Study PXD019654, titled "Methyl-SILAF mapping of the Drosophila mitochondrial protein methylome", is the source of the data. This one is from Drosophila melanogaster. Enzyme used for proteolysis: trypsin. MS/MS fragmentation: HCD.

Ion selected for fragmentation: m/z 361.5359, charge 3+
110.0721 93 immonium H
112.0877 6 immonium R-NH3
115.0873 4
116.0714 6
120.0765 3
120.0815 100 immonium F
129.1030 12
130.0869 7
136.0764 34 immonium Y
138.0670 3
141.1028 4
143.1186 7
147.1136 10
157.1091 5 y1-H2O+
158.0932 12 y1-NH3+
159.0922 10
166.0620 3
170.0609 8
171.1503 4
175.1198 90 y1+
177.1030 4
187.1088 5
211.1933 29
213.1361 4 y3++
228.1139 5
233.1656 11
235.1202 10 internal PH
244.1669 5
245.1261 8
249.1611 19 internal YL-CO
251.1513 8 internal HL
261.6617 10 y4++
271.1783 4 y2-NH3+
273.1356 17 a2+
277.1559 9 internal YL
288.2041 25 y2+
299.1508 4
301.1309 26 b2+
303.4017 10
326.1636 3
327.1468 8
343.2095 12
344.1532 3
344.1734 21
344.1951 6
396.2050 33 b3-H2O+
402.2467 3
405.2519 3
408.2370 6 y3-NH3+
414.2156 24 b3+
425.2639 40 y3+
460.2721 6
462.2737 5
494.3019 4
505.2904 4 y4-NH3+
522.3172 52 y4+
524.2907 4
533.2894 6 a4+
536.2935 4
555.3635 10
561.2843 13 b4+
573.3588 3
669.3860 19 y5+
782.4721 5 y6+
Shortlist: {"HYLFPHLR": 0.99}
Modifications: none
Theoretical neutral mass: 1081.5821 Da
Precursor mass error: +3.4 ppm
Matched intensity: 72%
Cleavages seen: 6 of 7
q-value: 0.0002